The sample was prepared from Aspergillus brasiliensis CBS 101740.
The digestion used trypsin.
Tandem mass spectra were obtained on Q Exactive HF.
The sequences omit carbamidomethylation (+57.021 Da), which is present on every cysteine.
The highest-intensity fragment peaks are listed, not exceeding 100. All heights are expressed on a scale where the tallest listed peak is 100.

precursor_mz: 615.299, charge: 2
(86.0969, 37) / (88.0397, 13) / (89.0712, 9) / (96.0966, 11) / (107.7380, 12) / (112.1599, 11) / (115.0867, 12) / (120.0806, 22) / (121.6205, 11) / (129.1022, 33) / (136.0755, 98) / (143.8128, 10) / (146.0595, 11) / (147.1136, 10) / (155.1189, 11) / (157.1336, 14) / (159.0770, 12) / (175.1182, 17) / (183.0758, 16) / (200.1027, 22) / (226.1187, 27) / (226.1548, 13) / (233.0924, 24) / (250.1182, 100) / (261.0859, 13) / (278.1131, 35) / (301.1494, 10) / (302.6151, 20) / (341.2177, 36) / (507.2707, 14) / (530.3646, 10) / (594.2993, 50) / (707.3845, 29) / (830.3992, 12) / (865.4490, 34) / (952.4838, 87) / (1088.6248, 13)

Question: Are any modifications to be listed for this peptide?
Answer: No, there is none to report.

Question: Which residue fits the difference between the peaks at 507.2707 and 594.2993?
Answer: They sit 87.0286 apart, and that matches serine (S) (residue mass 87.0320).

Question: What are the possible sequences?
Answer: NYSSALSFANR, 99%

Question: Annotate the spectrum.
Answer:
- 175.1182: y_1
- 507.2707: y_4
- 594.2993: y_5
- 707.3845: y_6
- 865.4490: y_8
- 952.4838: y_9
- 278.1131: b_2
- 261.0859: b_2-NH3
- 250.1182: a_2
- 159.0770: SA internal
- 86.0969: L/I immonium
- 120.0806: F immonium
- 136.0755: Y immonium

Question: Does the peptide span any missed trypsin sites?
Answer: The peptide contains none.

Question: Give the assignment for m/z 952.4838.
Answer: Peak at m/z 952.4838, assigned y_9: the last 9 residues (SSALSFANR), charge 1+.

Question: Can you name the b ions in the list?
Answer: b2.